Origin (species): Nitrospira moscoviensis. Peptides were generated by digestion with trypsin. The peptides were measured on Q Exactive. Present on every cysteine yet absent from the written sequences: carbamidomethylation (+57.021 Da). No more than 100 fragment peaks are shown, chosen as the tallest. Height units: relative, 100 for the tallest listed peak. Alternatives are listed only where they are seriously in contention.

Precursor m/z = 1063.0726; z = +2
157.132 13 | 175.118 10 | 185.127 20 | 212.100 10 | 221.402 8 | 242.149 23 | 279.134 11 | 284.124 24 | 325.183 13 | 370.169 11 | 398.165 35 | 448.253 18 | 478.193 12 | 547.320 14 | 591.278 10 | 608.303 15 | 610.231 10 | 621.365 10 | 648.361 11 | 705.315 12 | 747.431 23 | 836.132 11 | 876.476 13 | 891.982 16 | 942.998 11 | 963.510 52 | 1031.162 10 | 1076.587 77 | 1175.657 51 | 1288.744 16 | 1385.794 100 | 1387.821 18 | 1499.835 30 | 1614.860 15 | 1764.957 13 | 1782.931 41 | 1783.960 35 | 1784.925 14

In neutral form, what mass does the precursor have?
Mass (neutral) 2124.131 Da, computed as (m/z − 1.00728) × 2.

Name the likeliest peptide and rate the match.
  IAGTPADNPIVLSEVTVTATR 0.99

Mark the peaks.
157.132 = a2 | 175.118 = y1 | 185.127 = b2 | 212.100 = int. NP | 242.149 = b3 | 284.124 = int. PAD | 325.183 = b4-H2O | 398.165 = int. PADN | 448.253 = y4 | 547.320 = y5 | 608.303 = b7-H2O | 648.361 = y6 | 747.431 = y7 | 876.476 = y8 | 891.982 = y17++ | 963.510 = y9 | 1076.587 = y10 | 1175.657 = y11 | 1288.744 = y12 | 1385.794 = y13 | 1499.835 = y14 | 1614.860 = y15 | 1764.957 = y17-H2O | 1782.931 = y17

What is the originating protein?
TonB-dependent receptor (NITMOv2_1614, A0A0K2GAR6), residues 42 to 62.